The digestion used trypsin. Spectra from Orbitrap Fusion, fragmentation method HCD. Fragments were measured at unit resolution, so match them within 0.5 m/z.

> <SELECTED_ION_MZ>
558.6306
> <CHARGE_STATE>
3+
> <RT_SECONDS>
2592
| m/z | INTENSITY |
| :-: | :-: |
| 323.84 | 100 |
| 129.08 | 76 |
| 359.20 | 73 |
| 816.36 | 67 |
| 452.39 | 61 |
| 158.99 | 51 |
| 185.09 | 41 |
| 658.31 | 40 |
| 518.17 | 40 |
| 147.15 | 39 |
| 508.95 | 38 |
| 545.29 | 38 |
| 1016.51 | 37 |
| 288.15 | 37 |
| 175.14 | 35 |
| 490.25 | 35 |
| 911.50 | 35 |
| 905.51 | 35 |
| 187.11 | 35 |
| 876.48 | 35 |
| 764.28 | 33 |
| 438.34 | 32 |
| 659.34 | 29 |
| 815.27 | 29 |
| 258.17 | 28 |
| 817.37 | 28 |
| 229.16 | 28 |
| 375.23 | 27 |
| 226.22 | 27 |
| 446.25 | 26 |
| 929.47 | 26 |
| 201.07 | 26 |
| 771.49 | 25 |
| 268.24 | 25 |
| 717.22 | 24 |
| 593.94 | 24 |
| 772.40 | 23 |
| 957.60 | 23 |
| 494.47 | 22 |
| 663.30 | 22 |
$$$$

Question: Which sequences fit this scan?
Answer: {"HGEGHQAWIIGIVEK": 0.99}

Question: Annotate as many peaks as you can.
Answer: 129.08 (y1-H2O), 147.15 (y1), 158.99 (immonium W), 258.17 (y2-H2O), 323.84 (b6 2+), 359.20 (b7 2+), 375.23 (y3), 452.39 (b8 2+), 508.95 (b9 2+), 518.17 (b5), 545.29 (y5), 593.94 (b11 2+), 658.31 (y6), 717.22 (b7), 764.28 (b14 2+), 771.49 (y7), 957.60 (y8), 1016.51 (b9)